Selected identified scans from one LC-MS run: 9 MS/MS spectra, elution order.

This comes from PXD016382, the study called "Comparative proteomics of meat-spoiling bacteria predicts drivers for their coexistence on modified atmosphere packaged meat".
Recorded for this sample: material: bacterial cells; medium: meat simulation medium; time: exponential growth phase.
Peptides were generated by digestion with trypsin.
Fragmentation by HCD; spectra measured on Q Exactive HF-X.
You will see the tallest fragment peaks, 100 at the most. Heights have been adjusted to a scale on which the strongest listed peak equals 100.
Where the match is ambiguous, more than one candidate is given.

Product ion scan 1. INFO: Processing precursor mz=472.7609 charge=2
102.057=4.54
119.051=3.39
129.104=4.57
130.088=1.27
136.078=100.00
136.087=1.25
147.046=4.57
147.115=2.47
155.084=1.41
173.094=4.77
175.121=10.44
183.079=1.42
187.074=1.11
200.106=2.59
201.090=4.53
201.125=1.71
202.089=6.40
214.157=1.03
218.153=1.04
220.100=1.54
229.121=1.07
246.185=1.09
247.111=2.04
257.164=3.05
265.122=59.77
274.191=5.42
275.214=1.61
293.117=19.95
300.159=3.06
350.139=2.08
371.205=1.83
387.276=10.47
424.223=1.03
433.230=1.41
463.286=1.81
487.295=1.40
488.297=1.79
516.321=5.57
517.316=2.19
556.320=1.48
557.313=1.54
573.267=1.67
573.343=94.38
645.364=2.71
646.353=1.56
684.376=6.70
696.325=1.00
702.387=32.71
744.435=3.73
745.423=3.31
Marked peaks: 147.115 is y1; 218.153 is y2; 516.321 is y5; 645.364 is y6; 744.435 is y7; 201.090 is b2; 300.159 is b3; 129.104 is y1-H2O; 130.088 is y1-NH3; 201.125 is y2-NH3; 183.079 is b2-H2O; 173.094 is a2; 102.057 is imm. E
Ranked matches: {"AEVEANLAK": "probable"}
Mods: none; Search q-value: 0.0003

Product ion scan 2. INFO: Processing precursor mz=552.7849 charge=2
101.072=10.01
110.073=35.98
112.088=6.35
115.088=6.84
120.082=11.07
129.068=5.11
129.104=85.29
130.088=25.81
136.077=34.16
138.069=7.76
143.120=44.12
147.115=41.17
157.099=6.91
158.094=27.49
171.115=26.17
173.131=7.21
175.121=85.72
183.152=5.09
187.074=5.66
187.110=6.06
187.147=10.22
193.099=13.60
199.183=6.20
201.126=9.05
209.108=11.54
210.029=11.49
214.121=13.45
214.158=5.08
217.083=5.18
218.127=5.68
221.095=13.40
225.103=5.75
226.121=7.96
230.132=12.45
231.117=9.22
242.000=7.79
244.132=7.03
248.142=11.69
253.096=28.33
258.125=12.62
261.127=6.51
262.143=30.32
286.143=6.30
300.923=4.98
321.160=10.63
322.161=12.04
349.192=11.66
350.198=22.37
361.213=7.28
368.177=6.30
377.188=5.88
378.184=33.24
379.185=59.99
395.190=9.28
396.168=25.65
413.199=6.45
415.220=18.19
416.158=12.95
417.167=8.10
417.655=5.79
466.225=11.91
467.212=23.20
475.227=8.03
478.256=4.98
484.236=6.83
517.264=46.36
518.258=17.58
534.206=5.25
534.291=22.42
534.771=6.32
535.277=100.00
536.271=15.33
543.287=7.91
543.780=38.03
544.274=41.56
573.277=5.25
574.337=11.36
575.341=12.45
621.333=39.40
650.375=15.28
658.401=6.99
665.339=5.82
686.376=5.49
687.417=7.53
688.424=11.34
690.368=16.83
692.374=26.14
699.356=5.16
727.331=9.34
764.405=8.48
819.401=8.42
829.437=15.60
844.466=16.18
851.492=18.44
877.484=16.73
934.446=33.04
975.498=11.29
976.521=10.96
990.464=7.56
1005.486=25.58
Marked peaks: 147.115 is y1; 262.143 is y2; 361.213 is y3; 621.333 is y5; 692.374 is y6; 829.437 is y7; 415.220 is y7(2+); 413.199 is b3; 484.236 is b4; 129.104 is y1-H2O; 130.088 is y1-NH3; 244.132 is y2-H2O; 258.125 is b2-H2O; 395.190 is b3-H2O; 396.168 is b3-NH3; 466.225 is b4-H2O; 467.212 is b4-NH3; 727.331 is b6-NH3; 101.072 is a1; 248.142 is a2; 543.780 is precursor-H2O(2+); 544.274 is precursor-NH3(2+); 475.227 is int(PYVD); 110.073 is imm. H; 120.082 is imm. F; 136.077 is imm. Y
Ranked matches: {"QFHAPYVDK": "probable"}
Mods: none

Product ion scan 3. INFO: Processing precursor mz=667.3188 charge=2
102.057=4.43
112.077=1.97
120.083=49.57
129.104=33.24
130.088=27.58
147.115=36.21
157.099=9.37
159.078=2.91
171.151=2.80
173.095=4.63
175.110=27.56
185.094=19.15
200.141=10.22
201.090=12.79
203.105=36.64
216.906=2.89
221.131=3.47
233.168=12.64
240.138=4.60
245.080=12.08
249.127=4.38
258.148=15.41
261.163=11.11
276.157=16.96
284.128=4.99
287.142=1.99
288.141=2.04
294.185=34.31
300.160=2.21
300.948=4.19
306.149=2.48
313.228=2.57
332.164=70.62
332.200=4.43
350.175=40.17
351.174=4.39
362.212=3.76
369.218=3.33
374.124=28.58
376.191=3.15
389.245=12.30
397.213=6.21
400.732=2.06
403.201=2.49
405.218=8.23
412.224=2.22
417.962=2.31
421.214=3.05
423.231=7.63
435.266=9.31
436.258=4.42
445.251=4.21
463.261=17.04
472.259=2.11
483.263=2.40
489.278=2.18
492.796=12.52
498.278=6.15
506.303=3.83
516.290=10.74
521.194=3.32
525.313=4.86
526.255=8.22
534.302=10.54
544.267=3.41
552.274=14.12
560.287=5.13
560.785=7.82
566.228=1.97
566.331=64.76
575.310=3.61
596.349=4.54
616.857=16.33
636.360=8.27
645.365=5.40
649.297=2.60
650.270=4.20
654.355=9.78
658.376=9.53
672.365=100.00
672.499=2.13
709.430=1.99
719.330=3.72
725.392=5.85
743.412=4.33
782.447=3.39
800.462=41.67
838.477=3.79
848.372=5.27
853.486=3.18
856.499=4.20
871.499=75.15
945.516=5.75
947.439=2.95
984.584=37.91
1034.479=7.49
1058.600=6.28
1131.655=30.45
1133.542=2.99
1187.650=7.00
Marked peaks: 147.115 is y1; 376.191 is y3; 719.330 is y6; 848.372 is y7; 947.439 is y8; 1034.479 is y9; 1133.542 is y10; 201.090 is b2; 300.160 is b3; 129.104 is y1-H2O; 130.088 is y1-NH3; 173.095 is a2; 102.057 is imm. E
Ranked matches: {"AEVSVELDDNDK": "probable"}
Mods: none; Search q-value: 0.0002
Probable second peptide in the scan: TTFLAKPGEIEK/2 at m/z 667.38, with 203.105 is b2; 276.157 is y2; 350.175 is b3; 389.245 is y3; 463.261 is b4; 534.302 is b5; 575.310 is y5; 672.365 is y6; 800.462 is y7; 871.499 is y8; 945.516 is b9; 984.584 is y9; 1058.600 is b10; 1131.655 is y10; 1187.650 is b11

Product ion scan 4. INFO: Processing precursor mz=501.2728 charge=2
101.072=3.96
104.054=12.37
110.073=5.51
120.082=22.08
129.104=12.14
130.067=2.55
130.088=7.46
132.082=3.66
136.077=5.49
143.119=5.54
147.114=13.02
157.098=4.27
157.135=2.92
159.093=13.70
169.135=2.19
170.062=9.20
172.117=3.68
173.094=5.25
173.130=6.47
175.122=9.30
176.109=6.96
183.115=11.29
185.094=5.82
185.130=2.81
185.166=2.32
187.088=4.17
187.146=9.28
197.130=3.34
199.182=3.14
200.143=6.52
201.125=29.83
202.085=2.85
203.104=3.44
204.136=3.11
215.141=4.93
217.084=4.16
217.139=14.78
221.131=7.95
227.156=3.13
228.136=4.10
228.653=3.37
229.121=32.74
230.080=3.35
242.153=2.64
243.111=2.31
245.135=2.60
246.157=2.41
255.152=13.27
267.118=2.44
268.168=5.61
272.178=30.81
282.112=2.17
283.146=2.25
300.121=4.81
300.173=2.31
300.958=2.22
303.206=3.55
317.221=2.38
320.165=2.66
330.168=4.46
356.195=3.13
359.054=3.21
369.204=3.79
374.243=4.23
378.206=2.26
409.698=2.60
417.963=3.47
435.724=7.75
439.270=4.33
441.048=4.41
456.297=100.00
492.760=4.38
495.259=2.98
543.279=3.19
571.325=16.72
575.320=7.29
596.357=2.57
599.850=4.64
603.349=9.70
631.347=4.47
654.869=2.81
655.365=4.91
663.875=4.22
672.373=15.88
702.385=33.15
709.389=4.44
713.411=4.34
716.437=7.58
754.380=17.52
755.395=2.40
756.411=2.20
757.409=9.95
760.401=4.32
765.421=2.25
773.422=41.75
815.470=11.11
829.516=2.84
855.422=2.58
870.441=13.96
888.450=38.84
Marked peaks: 175.122 is y1; 246.157 is y2; 456.297 is y4; 228.653 is y4(2+); 571.325 is y5; 672.373 is y6; 773.422 is y7; 888.450 is y8; 229.121 is b2; 330.168 is b3; 439.270 is y4-NH3; 378.206 is y7-H2O(2+); 870.441 is y8-H2O; 435.724 is y8-H2O(2+); 201.125 is a2; 492.760 is precursor-NH3(2+)
Ranked matches: {"IDTTDPLAR": "confident"}
Mods: none; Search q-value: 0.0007

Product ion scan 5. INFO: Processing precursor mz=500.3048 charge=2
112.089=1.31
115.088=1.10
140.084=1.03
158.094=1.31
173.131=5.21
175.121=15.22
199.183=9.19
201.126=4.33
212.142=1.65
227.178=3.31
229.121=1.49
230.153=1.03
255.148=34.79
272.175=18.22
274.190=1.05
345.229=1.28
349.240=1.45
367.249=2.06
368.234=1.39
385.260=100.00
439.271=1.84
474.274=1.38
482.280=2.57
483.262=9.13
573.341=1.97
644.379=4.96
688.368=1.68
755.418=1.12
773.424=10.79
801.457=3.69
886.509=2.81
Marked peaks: 175.121 is y1; 274.190 is y2; 345.229 is y3; 474.274 is y4; 644.379 is y6; 773.424 is y7; 886.509 is y8; 227.178 is b2; 158.094 is y1-NH3; 755.418 is y7-H2O; 199.183 is a2; 112.089 is imm. R-NH3
Ranked matches: {"ILEGLEAVR": "probable"}
Mods: none; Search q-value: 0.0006

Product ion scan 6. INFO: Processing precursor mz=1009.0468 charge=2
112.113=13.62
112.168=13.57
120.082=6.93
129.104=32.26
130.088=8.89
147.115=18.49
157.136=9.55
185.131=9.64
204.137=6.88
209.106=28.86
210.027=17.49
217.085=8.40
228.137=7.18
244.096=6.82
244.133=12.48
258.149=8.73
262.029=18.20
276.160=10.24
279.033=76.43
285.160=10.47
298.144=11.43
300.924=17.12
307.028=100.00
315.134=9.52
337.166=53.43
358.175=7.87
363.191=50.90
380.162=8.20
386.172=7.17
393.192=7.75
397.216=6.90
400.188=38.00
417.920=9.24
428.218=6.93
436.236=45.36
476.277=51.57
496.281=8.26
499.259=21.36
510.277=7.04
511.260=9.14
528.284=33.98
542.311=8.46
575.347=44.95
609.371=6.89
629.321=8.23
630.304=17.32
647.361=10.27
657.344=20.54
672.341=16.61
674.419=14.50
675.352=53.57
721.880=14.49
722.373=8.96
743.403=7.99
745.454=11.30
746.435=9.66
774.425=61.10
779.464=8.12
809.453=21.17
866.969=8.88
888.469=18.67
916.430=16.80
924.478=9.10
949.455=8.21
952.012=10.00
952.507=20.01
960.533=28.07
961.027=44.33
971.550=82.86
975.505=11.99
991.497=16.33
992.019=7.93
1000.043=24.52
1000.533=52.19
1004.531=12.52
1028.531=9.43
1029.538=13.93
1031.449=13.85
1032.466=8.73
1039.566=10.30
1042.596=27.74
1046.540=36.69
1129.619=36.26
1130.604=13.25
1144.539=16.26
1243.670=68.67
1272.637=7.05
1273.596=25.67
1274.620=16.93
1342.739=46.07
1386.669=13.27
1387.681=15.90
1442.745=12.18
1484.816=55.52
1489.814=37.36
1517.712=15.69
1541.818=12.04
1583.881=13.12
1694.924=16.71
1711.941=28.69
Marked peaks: 147.115 is y1; 276.160 is y2; 363.191 is y3; 476.277 is y4; 575.347 is y5; 674.419 is y6; 745.454 is y7; 971.550 is y9; 1042.596 is y10; 1129.619 is y11; 1243.670 is y12; 1342.739 is y13; 1489.814 is y14; 809.453 is y15(2+); 866.969 is y16(2+); 952.507 is y18(2+); 285.160 is b3; 400.188 is b4; 528.284 is b5; 675.352 is b6; 774.425 is b7; 888.469 is b8; 975.505 is b9; 1046.540 is b10; 1272.637 is b12; 672.341 is b13(2+); 1442.745 is b14; 721.880 is b14(2+); 1541.818 is b15; 129.104 is y1-H2O; 130.088 is y1-NH3; 258.149 is y2-H2O; 510.277 is b5-H2O; 511.260 is b5-NH3; 657.344 is b6-H2O; 1028.531 is b10-H2O; 647.361 is a6; 1000.043 is precursor-H2O(2+); 1000.533 is precursor-NH3(2+); 217.085 is int(SE); 244.133 is int(DK); 298.144 is int(APE); 358.175 is int(NDK); 397.216 is int(PEAV); 496.281 is int(PEAVV); 609.371 is int(PEAVVL); 120.082 is imm. F
Ranked matches: {"LGNDKFVNSAPEAVVLSEK": "confident"}
Mods: none; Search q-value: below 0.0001

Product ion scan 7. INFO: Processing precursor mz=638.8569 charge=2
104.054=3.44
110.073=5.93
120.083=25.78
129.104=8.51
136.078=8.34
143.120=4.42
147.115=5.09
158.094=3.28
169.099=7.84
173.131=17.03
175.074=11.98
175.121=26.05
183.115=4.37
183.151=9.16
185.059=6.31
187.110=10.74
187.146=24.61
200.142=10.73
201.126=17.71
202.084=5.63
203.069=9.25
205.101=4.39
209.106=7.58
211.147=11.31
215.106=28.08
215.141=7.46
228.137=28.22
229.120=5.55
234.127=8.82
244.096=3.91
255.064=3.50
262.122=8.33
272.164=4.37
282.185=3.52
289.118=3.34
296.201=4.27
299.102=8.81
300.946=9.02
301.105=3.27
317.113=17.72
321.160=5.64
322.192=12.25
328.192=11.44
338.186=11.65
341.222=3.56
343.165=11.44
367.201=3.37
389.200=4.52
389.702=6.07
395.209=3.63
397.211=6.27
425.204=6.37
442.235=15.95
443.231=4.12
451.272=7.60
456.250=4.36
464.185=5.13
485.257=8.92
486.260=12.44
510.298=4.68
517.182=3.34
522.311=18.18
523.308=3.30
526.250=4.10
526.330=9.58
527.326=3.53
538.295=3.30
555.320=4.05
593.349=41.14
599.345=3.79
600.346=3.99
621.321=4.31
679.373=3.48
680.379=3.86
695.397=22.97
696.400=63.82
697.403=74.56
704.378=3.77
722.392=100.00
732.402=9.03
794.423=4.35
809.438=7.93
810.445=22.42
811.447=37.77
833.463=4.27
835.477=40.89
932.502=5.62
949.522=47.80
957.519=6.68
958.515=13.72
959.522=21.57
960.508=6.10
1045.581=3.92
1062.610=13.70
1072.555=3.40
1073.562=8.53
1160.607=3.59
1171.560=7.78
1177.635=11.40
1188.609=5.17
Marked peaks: 175.121 is y1; 338.186 is y2; 451.272 is y3; 522.311 is y4; 593.349 is y5; 722.392 is y6; 835.477 is y7; 949.522 is y8; 1062.610 is y9; 1177.635 is y10; 215.106 is b2; 328.192 is b3; 442.235 is b4; 555.320 is b5; 158.094 is y1-NH3; 321.160 is y2-NH3; 704.378 is y6-H2O; 932.502 is y8-NH3; 1045.581 is y9-NH3; 1160.607 is y10-NH3; 425.204 is b4-NH3; 538.295 is b5-NH3; 187.110 is a2; 527.326 is a5; 341.222 is int(LNI); 343.165 is int(DLN); 456.250 is int(DLNI); 136.078 is imm. Y
Ranked matches: {"VDLNIEAAIYR": "confident"}
Mods: none; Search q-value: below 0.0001

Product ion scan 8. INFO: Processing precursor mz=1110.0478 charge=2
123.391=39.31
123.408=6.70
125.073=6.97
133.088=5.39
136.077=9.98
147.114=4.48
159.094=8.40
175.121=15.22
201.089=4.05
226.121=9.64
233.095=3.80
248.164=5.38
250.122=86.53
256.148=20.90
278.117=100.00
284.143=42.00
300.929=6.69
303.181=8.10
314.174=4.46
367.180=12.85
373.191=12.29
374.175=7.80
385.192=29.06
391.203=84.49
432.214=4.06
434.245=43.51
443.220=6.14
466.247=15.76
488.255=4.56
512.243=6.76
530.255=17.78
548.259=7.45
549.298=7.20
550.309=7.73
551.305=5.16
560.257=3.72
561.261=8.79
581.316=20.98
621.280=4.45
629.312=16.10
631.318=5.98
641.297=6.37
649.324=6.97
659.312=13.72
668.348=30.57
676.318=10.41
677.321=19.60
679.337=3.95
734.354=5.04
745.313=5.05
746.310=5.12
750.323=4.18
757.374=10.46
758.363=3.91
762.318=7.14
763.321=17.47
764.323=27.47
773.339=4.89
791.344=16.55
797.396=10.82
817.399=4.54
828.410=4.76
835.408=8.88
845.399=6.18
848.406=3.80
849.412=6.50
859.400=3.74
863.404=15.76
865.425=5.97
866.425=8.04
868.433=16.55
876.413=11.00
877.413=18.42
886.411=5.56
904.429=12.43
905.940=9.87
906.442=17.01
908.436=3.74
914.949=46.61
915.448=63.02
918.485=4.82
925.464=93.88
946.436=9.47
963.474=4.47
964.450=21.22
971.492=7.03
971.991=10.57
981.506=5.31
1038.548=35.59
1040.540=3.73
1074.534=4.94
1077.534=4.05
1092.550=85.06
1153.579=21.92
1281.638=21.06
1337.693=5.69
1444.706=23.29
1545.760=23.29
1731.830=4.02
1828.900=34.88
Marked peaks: 175.121 is y1; 303.181 is y2; 466.247 is y3; 629.312 is y4; 757.374 is y5; 828.410 is y6; 925.464 is y7; 1038.548 is y8; 1153.579 is y9; 1281.638 is y10; 1444.706 is y11; 1545.760 is y12; 1731.830 is y13; 866.425 is y13(2+); 1828.900 is y14; 914.949 is y14(2+); 971.492 is y15(2+); 278.117 is b2; 391.203 is b3; 488.255 is b4; 908.436 is y7-NH3; 905.940 is y14-H2O(2+); 906.442 is y14-NH3(2+); 373.191 is b3-H2O; 374.175 is b3-NH3; 758.363 is b6-NH3; 250.122 is a2; 256.148 is int(PW-CO); 284.143 is int(PW); 367.180 is int(PWT-H2O); 385.192 is int(PWT); 548.259 is int(PWTY); 676.318 is int(PWTYQ); 791.344 is int(PWTYQD); 136.077 is imm. Y; 159.094 is imm. W; 915.448 is y14(2+) iso1; 971.991 is y15(2+) iso1
Ranked matches: {"NYIPWTYQDLPAQYYQR": "confident"}
Mods: none; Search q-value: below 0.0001

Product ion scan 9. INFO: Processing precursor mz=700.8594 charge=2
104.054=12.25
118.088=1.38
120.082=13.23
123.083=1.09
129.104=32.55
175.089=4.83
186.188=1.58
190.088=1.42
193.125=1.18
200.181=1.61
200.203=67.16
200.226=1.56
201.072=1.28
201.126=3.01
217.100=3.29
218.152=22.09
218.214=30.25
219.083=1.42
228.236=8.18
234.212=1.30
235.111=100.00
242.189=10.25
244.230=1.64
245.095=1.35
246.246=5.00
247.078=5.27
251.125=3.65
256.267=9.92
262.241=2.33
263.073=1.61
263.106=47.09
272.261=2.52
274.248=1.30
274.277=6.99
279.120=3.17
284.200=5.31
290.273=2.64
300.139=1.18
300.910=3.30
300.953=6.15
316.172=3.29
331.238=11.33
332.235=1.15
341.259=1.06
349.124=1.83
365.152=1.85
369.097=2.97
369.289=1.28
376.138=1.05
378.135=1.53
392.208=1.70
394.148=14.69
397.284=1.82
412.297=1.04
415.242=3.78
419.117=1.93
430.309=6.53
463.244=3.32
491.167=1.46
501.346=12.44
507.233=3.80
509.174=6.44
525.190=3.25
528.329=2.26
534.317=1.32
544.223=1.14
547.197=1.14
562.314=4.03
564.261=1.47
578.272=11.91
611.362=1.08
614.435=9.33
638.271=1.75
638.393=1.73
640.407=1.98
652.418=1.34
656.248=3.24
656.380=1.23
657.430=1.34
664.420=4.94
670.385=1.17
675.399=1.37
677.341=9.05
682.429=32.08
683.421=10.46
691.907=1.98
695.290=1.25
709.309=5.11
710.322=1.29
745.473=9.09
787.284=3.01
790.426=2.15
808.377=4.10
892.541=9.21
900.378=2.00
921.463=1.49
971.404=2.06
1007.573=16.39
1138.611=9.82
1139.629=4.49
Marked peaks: 218.152 is y2; 331.238 is y3; 430.309 is y4; 501.346 is y5; 614.435 is y6; 745.473 is y7; 892.541 is y8; 1007.573 is y9; 1138.611 is y10; 263.106 is b2; 394.148 is b3; 509.174 is b4; 656.248 is b5; 787.284 is b6; 900.378 is b7; 971.404 is b8; 201.126 is y2-NH3; 412.297 is y4-H2O; 245.095 is b2-H2O; 376.138 is b3-H2O; 491.167 is b4-H2O; 235.111 is a2; 219.083 is int(MD-CO); 242.189 is int(LK); 247.078 is int(MD); 251.125 is int(FM-CO); 279.120 is int(FM); 284.200 is int(IAV); 316.172 is int(MIA); 341.259 is int(VLK); 392.208 is int(FMI); 397.284 is int(IAVL); 415.242 is int(MIAV); 463.244 is int(FMIA); 507.233 is int(DFMI); 525.190 is int(MDFM); 104.054 is imm. M; 120.082 is imm. F
Ranked matches: {"DFMDFMIAVLKA": "confident"}
Mods: none; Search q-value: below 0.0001